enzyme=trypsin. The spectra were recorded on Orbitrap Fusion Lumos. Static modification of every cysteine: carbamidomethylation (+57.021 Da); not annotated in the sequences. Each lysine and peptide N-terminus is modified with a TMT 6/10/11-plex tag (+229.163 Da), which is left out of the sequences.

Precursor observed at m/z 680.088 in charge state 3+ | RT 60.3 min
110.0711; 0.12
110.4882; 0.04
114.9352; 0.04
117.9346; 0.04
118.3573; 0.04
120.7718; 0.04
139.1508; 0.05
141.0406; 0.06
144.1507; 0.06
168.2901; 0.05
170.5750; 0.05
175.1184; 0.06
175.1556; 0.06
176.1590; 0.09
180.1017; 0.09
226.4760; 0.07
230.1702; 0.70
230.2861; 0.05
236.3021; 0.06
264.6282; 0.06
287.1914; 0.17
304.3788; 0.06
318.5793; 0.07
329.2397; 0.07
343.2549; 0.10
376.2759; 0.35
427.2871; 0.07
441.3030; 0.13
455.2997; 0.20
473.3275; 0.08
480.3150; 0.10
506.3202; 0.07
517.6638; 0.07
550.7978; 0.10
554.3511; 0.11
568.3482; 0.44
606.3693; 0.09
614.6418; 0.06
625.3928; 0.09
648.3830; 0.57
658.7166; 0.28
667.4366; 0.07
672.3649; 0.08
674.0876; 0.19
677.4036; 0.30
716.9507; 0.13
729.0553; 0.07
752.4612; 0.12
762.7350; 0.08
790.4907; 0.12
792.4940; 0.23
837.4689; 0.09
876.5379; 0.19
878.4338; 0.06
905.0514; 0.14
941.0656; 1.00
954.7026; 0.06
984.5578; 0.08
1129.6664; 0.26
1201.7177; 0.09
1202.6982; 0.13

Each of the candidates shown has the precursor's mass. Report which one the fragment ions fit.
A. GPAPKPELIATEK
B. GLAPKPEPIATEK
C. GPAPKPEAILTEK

GPAPKPELIATEK, labeled A. Matching b and y ions: 11 for A, 7 for B and 9 for C.

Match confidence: 0.99
Marked peaks: 230.1702 [intact tag]; 568.3482 [b7^2]; 376.2759 [y1]; 677.4036 [y4]; 1129.6664 [y8]; 792.4940 [y10^2]; 455.2997 [b5^2]; 876.5379 [y12^2]; 674.0876 [precursor-H2O^3]; 287.1914 [b1]; 716.9507 [b10^2]; 790.4907 [y5]; 606.3693 [y3]; 427.2871 [a3]